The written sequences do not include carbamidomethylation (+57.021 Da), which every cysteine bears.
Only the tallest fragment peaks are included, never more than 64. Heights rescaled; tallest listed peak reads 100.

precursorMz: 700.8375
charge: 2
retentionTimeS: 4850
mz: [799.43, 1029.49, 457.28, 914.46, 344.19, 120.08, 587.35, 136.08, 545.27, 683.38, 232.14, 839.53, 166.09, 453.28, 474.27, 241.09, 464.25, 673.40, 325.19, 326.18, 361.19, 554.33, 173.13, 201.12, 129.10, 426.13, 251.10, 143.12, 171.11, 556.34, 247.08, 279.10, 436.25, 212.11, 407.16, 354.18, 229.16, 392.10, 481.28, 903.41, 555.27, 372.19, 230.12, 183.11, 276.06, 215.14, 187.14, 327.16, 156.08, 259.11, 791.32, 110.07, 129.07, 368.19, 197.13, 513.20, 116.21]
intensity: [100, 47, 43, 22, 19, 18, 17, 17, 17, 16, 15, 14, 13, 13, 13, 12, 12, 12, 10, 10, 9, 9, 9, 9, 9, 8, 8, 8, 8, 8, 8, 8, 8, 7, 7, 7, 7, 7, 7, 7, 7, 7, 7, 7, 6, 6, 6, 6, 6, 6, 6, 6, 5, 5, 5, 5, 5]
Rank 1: GGSGLDDPDILEGR (confident, 99%)
Chemical formula: C57H93N17O24; Cleavages seen: 8 of 13; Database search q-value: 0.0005; Stretches of unproven order: G1-G4, P8-D9, G13-R14
Fragment annotation: 799.43 (y7) | 1029.49 (y9) | 914.46 (y8) | 344.19 (a5) | 587.35 (y5) | 232.14 (y2) | 474.27 (y4) | 241.09 (b4-H2O) | 361.19 (y3) | 354.18 (b5-H2O) | 372.19 (b5) | 259.11 (b4)

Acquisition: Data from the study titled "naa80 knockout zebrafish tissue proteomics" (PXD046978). organism=Danio rerio. Conditions of this sample: material: gut; genotype: wild type. For digestion, trypsin was used. The peptide ions were fragmented by HCD; the mass spectrometer was Orbitrap Exploris 480.